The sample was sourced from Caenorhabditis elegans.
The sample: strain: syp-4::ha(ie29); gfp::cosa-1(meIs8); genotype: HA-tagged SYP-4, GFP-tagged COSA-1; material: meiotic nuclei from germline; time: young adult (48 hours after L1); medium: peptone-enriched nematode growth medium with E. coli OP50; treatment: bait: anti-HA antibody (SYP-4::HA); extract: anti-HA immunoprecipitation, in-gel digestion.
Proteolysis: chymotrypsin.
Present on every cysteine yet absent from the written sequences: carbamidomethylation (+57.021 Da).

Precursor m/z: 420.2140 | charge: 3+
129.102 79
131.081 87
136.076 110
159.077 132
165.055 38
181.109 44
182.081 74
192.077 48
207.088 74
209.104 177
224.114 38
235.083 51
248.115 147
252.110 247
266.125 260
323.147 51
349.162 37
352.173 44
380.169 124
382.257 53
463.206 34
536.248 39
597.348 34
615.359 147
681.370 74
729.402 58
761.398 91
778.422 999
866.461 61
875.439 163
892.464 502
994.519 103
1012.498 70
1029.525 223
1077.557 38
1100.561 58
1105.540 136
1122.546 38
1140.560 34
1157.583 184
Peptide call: TGAHNPKRQSY
P(correct): 0.99
Modifications: none
Elemental formula: C53H83N19O17
Bonds covered: 7 of 10
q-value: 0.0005
Protein's organism: Caenorhabditis elegans
Observed mass: 1257.620 Da
Residues whose order the peaks leave open: K7-S10
Peak assignments:
131.081	a2
136.076	immonium Y
159.077	b2
181.109	int AH-28
182.081	y1
209.104	int AH
224.114	int HN-28
252.110	int HN
266.125	int GAH
323.147	int AHN
349.162	b4-18
380.169	int GAHN
382.257	int PKR
463.206	b5-18
536.248	y4-17
597.348	int PKRQS
681.370	y5
761.398	y6-17
778.422	y6
875.439	y7-17
892.464	y7
1012.498	y8-17
1029.525	y8
1077.557	b10
1100.561	y9
1140.560	y10-17
1157.583	y10